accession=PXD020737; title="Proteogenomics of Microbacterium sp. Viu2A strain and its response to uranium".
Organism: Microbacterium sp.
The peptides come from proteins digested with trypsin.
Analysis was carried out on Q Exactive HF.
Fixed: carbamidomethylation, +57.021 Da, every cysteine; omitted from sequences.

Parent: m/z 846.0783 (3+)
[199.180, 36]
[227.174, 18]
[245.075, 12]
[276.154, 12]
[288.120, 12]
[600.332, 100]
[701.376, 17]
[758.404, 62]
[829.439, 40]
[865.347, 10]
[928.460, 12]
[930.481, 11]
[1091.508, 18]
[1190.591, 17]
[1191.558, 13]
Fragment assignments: 276.154 (y2+); 600.332 (y6+); 701.376 (y7+); 758.404 (y8+); 829.439 (y9+); 930.481 (y10+); 227.174 (b2+); 928.460 (b9+); 1091.508 (b10+); 1190.591 (b11+); 199.180 (a2+); 245.075 (internal DE)
Proposed peptide: LLGYDSHAAYVTADETAGTPGAVEK [0.90]
Molecular formula: C111H170N28O40; Calculated monoisotopic mass: 2535.2129 Da; Mass error: +0.1 ppm; Backbone bonds with an ion: 10 of 24; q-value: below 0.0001; Source protein: M3 family metallopeptidase (F6W70_09935, A0AAD3X5I1); Location: 276-300; Order not shown by the fragments: G3-A9, T12-E15, P20-V23, E24-K25